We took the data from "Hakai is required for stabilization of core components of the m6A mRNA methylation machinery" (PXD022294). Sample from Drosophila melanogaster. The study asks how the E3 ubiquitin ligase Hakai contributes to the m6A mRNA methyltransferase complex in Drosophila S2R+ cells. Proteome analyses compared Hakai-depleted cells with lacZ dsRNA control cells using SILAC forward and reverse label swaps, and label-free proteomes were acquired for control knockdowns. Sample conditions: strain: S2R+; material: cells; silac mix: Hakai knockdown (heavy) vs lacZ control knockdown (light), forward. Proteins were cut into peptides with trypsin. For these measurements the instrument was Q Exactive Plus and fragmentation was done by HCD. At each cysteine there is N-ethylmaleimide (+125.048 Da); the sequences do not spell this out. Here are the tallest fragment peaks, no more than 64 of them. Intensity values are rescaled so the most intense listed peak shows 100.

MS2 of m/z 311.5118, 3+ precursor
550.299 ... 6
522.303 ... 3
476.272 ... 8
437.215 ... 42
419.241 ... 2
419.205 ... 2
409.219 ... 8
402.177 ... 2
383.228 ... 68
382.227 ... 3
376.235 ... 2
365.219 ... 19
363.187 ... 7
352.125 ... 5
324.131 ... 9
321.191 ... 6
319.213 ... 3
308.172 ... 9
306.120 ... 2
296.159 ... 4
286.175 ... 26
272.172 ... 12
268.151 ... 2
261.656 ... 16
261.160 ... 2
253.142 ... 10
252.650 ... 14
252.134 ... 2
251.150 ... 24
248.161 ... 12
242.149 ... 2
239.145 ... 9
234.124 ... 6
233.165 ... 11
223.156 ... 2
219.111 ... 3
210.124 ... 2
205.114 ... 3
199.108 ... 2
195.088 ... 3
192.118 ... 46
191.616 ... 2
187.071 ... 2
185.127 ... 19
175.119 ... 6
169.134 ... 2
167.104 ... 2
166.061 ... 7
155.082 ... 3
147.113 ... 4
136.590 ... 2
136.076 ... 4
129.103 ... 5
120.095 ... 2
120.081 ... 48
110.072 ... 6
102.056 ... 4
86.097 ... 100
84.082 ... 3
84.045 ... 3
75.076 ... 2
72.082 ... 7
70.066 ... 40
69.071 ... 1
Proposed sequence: IHGELPTR[Label:13C(6)15N(4)], almost certain, 99%
Modifications: a heavy SILAC label on R8
Chemical formula: C34[13C]6H67N9[15N]4O12
Mass error: +2.2 ppm
Intensity explained: 65%
Bond coverage: 6 of 7
Organism: Drosophila melanogaster
Neutral mass: 931.514 Da
Ions assigned: 70.066 -> P immonium; 84.045 -> E-H2O immonium; 86.097 -> L/I immonium; 102.056 -> E immonium; 110.072 -> H immonium; 185.127 -> y(1); 187.071 -> int. GE; 192.118 -> y(3) 2+; 195.088 -> int. HG; 199.108 -> int. PT; 219.111 -> b(4) 2+; 223.156 -> a(2); 251.150 -> b(2); 286.175 -> y(2); 306.120 -> int. HGE-H2O; 308.172 -> b(3); 324.131 -> int. HGE; 365.219 -> y(3)-H2O; 383.228 -> y(3); 409.219 -> a(4); 419.205 -> b(4)-H2O; 437.215 -> b(4); 522.303 -> a(5); 550.299 -> b(5)